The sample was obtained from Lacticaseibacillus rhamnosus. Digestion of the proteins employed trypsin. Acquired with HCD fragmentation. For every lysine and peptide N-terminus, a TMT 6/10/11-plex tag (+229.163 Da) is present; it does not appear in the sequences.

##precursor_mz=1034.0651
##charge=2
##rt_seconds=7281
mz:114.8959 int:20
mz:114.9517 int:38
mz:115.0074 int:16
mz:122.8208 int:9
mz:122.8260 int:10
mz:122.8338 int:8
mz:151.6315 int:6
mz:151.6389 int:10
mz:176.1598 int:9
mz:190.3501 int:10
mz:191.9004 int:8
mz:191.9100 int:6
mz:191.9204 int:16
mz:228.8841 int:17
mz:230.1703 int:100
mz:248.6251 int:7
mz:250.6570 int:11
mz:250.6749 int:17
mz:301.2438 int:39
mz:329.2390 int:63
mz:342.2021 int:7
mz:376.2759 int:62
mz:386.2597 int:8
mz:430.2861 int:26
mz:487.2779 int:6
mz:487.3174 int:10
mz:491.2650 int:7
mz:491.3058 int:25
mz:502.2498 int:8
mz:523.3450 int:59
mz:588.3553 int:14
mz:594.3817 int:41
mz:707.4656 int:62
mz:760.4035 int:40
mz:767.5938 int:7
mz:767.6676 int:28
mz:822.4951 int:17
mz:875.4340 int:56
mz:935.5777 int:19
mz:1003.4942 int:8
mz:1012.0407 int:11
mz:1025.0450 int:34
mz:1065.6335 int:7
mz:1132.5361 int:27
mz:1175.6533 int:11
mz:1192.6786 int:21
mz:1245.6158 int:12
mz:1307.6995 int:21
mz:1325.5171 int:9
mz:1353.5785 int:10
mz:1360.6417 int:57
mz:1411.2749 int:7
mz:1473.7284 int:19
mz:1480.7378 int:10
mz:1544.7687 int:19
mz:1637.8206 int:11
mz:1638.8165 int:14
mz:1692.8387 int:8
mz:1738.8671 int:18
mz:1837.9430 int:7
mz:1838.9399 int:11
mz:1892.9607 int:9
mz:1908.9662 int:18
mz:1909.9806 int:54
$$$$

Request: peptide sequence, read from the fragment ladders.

Precursor (2+) at m/z 1034.0651: neutral mass 2066.116 Da.

y ions read from the C-terminal end; the starting point is water plus a proton (19.018):
y1 376.2759: +357.2581 = K(+229.16)
y2 523.3450: +147.0691 = F
y3 594.3817: +71.0367 = A
y4 707.4656: +113.0839 = L/I
y5 822.4951: +115.0295 = D
y6 935.5777: +113.0826 = L/I
y8 1192.6786: +257.1009 = maybe A + W, or E + Q; order not shown
y9 1307.6995: +115.0209 = D
y(n) 1637.8206: +330.1211 = an open gap
y(n) 1738.8671: +101.0465 = T
End of the y ladder to MH+: 328.26 = V with the terminal +229.16

b series | from N-terminus | start H+ (1.007):
b1 329.2390: +328.2317 = V with the terminal +229.16
b2 430.2861: +101.0471 = T
b4 588.3553: +158.0692 = maybe A + S, or G + T; order not shown
b6 760.4035: +172.0482 = maybe D + G; order not shown
b7 875.4340: +115.0305 = D
b8 1003.4942: +128.0602 = Q
b9 1132.5361: +129.0419 = E
b10 1245.6158: +113.0797 = L/I
b11 1360.6417: +115.0259 = D
b12 1473.7284: +113.0867 = L/I
b13 1544.7687: +71.0403 = A
Mass difference, last b ion to MH+ minus H2O: 504.34 = maybe F + K(+229.16); order not shown

Reading, N- to C-terminus: VT[158.0692][172.0482]DQELDLAFK (unresolved stretches are given as masses). Leu and Ile weigh the same, so both are written L.

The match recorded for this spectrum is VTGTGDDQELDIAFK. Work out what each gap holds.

Gap 158.0692 -> GT (158.069)
Gap 172.0482 -> GD (172.048)
Whole peptide: calculated 2066.094 Da, measured 2066.116.

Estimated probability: 90%
Fragment matches:
m/z 230.1703: cleaved tag
m/z 301.2438: a1
m/z 329.2390: b1
m/z 342.2021: int LDI
m/z 376.2759: y1
m/z 430.2861: b2
m/z 523.3450: y2
m/z 588.3553: b4
m/z 594.3817: y3
m/z 707.4656: y4
m/z 760.4035: b6
m/z 822.4951: y5
m/z 875.4340: b7
m/z 935.5777: y6
m/z 1003.4942: b8
m/z 1025.0450: parent-H2O++
m/z 1132.5361: b9
m/z 1175.6533: y8-NH3
m/z 1192.6786: y8
m/z 1245.6158: b10
m/z 1307.6995: y9
m/z 1360.6417: b11
m/z 1473.7284: b12
m/z 1544.7687: b13
m/z 1637.8206: y13
m/z 1638.8165: y13 isotope
m/z 1738.8671: y14